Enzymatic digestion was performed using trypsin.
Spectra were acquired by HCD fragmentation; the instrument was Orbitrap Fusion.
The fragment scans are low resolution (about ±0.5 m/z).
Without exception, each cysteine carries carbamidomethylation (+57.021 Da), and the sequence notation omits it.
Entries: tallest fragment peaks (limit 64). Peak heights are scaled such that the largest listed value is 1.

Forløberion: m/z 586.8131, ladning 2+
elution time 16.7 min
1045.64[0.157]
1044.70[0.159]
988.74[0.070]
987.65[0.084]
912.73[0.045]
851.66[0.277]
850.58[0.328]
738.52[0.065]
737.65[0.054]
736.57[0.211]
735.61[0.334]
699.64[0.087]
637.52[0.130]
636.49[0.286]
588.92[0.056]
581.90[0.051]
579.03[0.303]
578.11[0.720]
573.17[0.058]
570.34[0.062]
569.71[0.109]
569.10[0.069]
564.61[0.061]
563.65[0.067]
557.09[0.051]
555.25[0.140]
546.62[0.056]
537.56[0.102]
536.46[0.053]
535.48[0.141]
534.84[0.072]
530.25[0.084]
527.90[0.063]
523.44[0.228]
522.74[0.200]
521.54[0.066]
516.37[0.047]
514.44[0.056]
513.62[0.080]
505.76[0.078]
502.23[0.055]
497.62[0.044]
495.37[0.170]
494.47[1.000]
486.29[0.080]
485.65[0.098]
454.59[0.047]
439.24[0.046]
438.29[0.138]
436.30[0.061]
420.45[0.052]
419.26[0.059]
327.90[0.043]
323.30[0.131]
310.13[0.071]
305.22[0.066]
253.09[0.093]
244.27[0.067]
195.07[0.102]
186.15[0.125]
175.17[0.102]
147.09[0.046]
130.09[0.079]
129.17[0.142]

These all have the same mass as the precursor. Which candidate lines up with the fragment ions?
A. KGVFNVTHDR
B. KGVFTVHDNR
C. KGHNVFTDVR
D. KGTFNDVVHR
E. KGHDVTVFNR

E
Ion types: b and y; matched: 9 for A, 6 for B, 11 for C, 6 for D and 15 for E.

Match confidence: 0.99
Peak labels: 175.17 is y1; 186.15 is b2; 305.22 is b3-H2O; 323.30 is b3; 419.26 is y3-NH3; 436.30 is y3; 438.29 is b4; 439.24 is b4 isotope; 494.47 is y8 2+; 535.48 is y4; 536.46 is y4 isotope; 537.56 is b5; 578.11 is parent-H2O 2+; 636.49 is y5; 637.52 is y5 isotope; 735.61 is y6; 850.58 is y7; 987.65 is y8; 1044.70 is y9